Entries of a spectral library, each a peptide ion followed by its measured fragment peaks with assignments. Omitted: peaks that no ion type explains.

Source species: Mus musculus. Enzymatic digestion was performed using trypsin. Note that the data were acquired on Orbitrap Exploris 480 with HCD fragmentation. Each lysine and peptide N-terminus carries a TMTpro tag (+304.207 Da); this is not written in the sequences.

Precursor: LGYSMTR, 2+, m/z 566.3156
136.076 129 = immonium Y
158.094 221 = y1-NH3
175.120 999 = y1
259.142 390 = y2-NH3
276.169 133 = y2
305.217 198 = whole tag
308.126 121 = int GYS
390.183 112 = y3-NH3
390.306 135 = a1
407.210 89 = y3
418.301 163 = b1
475.325 201 = b2
477.216 78 = y4-NH3
494.243 130 = y4
610.394 112 = a3
638.387 339 = b3
657.307 69 = y5
697.303 96 = y6-NH3
697.427 61 = a4
707.411 177 = b4-H2O
714.329 288 = y6
725.420 694 = b4
828.466 64 = a5
838.451 83 = b5-H2O
856.463 158 = b5
Confidence: very high

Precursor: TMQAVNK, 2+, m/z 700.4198
260.108 55 = int MQ
305.216 355 = whole tag
331.145 77 = int MQA
378.270 84 = a1
406.265 580 = b1
451.323 595 = y1
509.312 101 = a2
519.297 61 = b2-H2O
537.307 416 = b2
565.368 906 = y2
637.370 172 = a3
664.437 510 = y3
665.366 864 = b3
691.412 61 = prec-H2O++
691.907 96 = prec-NH3++
708.411 183 = a4
735.474 465 = y4
736.404 999 = b4
807.478 110 = a5
835.474 681 = b5
846.503 92 = y5-NH3
863.534 224 = y5
949.517 290 = b6
994.580 170 = y6
Confidence: very high

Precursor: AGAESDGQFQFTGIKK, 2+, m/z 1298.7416
305.216 357 = whole tag
348.259 135 = a1
376.254 431 = b1
433.276 168 = b2
451.323 501 = y1
476.319 112 = a3
504.314 274 = b3
605.362 113 = a4
633.358 465 = b4
692.395 63 = a5
720.390 309 = b5
835.418 999 = b6
881.537 66 = y10++
883.629 679 = y2
892.440 111 = b7
992.505 68 = a8
996.713 110 = y3
1020.500 253 = b8
1053.736 449 = y4
1074.085 96 = y14-NH3++
1139.575 69 = a9
1154.785 357 = y5
1167.570 148 = b9
1267.631 58 = a10
1290.238 106 = prec-NH3++
1295.628 171 = b10
1296.631 189 = b10 13C
1301.854 260 = y6
1412.892 69 = y7-NH3
1429.913 104 = y7
1430.917 127 = y7 13C
1442.697 62 = b11
1443.702 95 = b11 13C
1576.987 78 = y8
1762.066 284 = y10
Confidence: very high

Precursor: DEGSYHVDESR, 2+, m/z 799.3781
158.094 89 = y1-NH3
175.120 489 = y1
237.136 69 = int HV
245.126 80 = y2-NH3
262.153 627 = y2
305.216 64 = whole tag
373.186 60 = y3-H2O
391.196 999 = y3
420.244 188 = b1
497.239 288 = b6++
506.225 155 = y4
549.287 108 = b2
604.285 203 = b8++
693.343 180 = b4
725.325 72 = y6-NH3
742.354 216 = y6
790.375 94 = prec-H2O++
828.413 120 = a5
838.397 77 = b5-H2O
856.408 370 = b5
905.417 130 = y7
965.472 80 = a6
993.470 148 = b6
1049.474 341 = y9
1160.505 110 = y10-H2O
1178.516 674 = y10
1207.565 94 = b8
1208.567 97 = b8 13C
1336.610 70 = b9
Confidence: very high

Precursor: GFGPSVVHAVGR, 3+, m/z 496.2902
120.082 170 = immonium F
157.098 49 = int VG
158.093 70 = y1-NH3
167.083 96 = int PS-H2O
175.120 218 = y1
181.110 89 = int HA-CO
185.093 38 = int PS
209.105 237 = int HA
209.141 42 = int VH-CO
215.115 117 = y2-NH3
224.105 113 = int GPS-H2O
232.142 109 = y2
237.136 105 = int VH
242.115 32 = int GPS
270.158 438 = y5++
305.216 53 = whole tag
308.174 150 = int VHA
314.185 29 = y3-NH3
319.692 61 = y6++
331.211 224 = y3
362.238 166 = b1
385.222 33 = y4-NH3
402.249 747 = y4
407.244 50 = int VVHA
461.270 31 = y9++
481.313 82 = a2
509.308 352 = b2
522.282 100 = y5-NH3
538.335 27 = a3
539.308 984 = y5
566.330 999 = b3
638.377 561 = y6
722.421 134 = a5
732.405 402 = b5-H2O
737.446 117 = y7
750.416 589 = b5
806.469 25 = y8-H2O
821.491 169 = a6
824.479 163 = y8
831.474 88 = b6-H2O
849.485 261 = b6
920.559 33 = a7
921.531 114 = y9
948.555 113 = b7
978.554 128 = y10
Confidence: very high

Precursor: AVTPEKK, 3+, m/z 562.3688
305.216 999 = whole tag
348.260 218 = a1
376.253 837 = b1
451.323 530 = y1
475.323 725 = b2
555.367 536 = y4++
576.372 955 = b3
605.891 387 = y5++
655.424 140 = y6++
802.472 158 = b5
1109.727 540 = y4
1210.782 209 = y5
Confidence: very high